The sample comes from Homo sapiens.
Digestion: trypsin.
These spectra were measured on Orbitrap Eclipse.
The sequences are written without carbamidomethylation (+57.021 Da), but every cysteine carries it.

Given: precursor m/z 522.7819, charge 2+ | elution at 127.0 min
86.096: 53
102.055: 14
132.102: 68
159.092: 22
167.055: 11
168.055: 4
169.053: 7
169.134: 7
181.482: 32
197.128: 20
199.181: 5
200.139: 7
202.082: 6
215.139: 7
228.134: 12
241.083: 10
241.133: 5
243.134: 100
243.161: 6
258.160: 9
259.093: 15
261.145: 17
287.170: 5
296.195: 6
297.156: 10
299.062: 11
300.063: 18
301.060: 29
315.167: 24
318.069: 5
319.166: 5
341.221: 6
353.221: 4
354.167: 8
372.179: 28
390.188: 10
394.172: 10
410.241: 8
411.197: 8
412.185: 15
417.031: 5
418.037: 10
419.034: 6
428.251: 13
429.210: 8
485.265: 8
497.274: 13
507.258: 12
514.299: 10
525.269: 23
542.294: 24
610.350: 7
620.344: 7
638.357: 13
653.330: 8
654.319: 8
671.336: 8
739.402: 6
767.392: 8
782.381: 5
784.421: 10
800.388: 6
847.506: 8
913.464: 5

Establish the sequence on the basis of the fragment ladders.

Precursor neutral mass is 1043.549 Da (m/z 522.7819, charge state 2+).

Stepping through the y ions from the C-terminus, beginning from water plus a proton (19.018):
y1 132.102: +113.084 = L/I
y2 261.145: +129.043 = E
y3 390.188: +129.043 = E
From the end of the y ladder to the whole peptide (MH+): 654.37 = a gap, left open

b fragments, read from the N-terminus, starting with one proton (1.007):
b ion 228.134: +227.127 = possibly A + R, or L/I + N, or Q + V
b ion 315.167: +87.033 = S
b ion 429.210: +114.043 = N
b ion 542.294: +113.084 = L/I
b ion 784.421: +242.127 = possibly E + L/I, or K + N
b ion 913.464: +129.043 = E
MH+ minus water minus the last b ion: 113.08 = L/I

The complement of y 390.188 lies 113.08 from b 542.294: L/I

What the steps support is <gap 227.127>SNLLEEL; they leave the rest open. Mass does not tell L from I, so L stands for either.

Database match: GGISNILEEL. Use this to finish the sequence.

- GGI: calculated 227.127, observed 227.127
Calculated mass 1043.550 Da; observed 1043.549 Da.

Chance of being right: 0.99
Matched peaks:
243.134 y_2-H2O
132.102 y_1
86.096 immonium L/I
372.179 y_3-H2O
542.294 b_6
315.167 b_4
525.269 b_6-NH3
261.145 y_2
412.185 b_5-NH3
259.093 int. EE
102.055 immonium E
638.357 b_7-NH3
428.251 int. ISNI
228.134 b_3
241.083 int. EE-H2O
784.421 b_8
390.188 y_3
297.156 b_4-H2O
514.299 a_6
411.197 b_5-H2O
767.392 b_8-NH3
429.210 b_5
485.265 y_4-H2O
200.139 a_3
202.082 int. SN
341.221 int. NIL
287.170 a_4
913.464 b_9